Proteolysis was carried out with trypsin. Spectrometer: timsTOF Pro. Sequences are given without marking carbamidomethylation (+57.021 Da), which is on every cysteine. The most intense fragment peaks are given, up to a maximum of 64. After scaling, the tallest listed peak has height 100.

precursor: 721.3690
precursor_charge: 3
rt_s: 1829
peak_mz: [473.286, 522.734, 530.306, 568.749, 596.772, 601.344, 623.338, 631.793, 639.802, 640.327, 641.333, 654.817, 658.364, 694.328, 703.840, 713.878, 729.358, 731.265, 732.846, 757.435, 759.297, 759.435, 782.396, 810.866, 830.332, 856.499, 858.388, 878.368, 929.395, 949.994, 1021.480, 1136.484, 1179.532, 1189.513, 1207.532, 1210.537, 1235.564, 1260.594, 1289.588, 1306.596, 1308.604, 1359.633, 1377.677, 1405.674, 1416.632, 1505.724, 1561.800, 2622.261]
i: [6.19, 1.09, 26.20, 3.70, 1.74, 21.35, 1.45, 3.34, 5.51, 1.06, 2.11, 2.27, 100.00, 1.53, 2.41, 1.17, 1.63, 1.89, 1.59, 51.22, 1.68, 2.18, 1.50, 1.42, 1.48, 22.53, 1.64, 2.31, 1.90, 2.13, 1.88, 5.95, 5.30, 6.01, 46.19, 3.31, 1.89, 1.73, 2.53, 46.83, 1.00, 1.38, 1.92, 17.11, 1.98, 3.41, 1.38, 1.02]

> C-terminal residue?
Arginine, symbol R.

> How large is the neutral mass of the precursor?
Result 2161.085 Da; calc: (m/z − 1.00728) × 3.

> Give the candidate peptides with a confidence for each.
- YTIVDHEYDAVVVGAGGAGLR, 99%

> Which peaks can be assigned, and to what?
[(473.286, "y5"), (530.306, "y6"), (568.749, "b9(2+)"), (601.344, "y7"), (641.333, "y8-NH3"), (658.364, "y8"), (694.328, "b12-H2O(2+)"), (729.358, "b6"), (757.435, "y9"), (856.499, "y10"), (1136.484, "b9"), (1179.532, "a10"), (1189.513, "b10-H2O"), (1207.532, "b10"), (1306.596, "b11"), (1377.677, "a12"), (1405.674, "b12")]

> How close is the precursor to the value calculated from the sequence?
A theoretical m/z of 721.3674 puts the error at +2.2 ppm.

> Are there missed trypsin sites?
Missed cleavages: none.

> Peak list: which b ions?
b6, b9, b10, b11 and b12.

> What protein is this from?
Succinate dehydrogenase [ubiquinone] flavoprotein subunit, mitochondrial (L917_00156, W2M498), residues 44 to 64 (not unique: other genes encoding it, 1).